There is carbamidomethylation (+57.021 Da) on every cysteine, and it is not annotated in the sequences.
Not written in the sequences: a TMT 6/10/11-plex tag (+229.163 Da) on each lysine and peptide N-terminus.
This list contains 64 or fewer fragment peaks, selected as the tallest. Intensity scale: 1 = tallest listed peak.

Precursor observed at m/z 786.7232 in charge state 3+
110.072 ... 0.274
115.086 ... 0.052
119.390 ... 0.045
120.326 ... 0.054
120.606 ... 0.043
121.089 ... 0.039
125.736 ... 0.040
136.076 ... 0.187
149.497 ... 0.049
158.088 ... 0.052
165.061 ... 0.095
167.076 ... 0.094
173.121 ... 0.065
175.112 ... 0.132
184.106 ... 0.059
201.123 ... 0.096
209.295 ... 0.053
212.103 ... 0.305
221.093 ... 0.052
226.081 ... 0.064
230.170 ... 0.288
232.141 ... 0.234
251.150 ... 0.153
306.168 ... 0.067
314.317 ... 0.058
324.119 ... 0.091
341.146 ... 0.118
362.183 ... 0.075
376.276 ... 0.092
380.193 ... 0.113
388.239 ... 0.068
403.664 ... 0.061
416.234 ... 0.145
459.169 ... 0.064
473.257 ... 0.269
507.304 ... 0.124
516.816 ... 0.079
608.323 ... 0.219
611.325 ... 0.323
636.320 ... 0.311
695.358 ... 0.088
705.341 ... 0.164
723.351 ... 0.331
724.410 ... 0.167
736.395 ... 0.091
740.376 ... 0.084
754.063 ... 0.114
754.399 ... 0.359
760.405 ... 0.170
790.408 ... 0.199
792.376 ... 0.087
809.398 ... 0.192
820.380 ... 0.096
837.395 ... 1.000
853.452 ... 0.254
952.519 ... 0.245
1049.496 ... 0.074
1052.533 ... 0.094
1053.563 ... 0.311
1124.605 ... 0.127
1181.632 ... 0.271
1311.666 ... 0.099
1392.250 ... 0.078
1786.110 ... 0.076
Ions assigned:
y2: 232.141
y5: 611.325
y5^2: 306.168
y6: 724.410
y7: 853.452
y8: 952.519
y9: 1053.563
y10: 1124.605
y11: 1181.632
b2: 416.234
b3: 473.257
b4: 636.320
b5: 723.351
b6: 837.395
y15-H2O^2: 809.398
b5-H2O: 705.341
a2: 388.239
a4: 608.323
a5: 695.358
int(NP-CO): 184.106
int(TV): 201.123
int(NP): 212.103
int(GY): 221.093
int(IH): 251.150
int(PNE): 341.146
int(EIH-H2O): 362.183
int(EIH): 380.193
imm H: 110.072
imm Y: 136.076
whole tag: 230.170
Possible identities:
  GEGYSNPNEGATVEIHLEGR: 0.99
PTMs: only the fixed ones
Elemental formula: C97[13C]4H157N28[15N]O36
Theoretical neutral mass: 2357.1451 Da
Precursor error: +1.1 ppm
Share of listed intensity explained: 68%
Bonds covered: 13 of 19
Organism: Homo sapiens
Precursor neutral mass: 2357.148 Da
Order not shown by the fragments: G1-E2, P7-E9, H16-E18, G19-R20

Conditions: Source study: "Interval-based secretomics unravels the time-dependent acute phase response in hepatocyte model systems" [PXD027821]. Taxon: Homo sapiens. Sample details: material: secretome (cell culture supernatant). Enzymatic digestion was performed using trypsin. MS instrument: Q Exactive.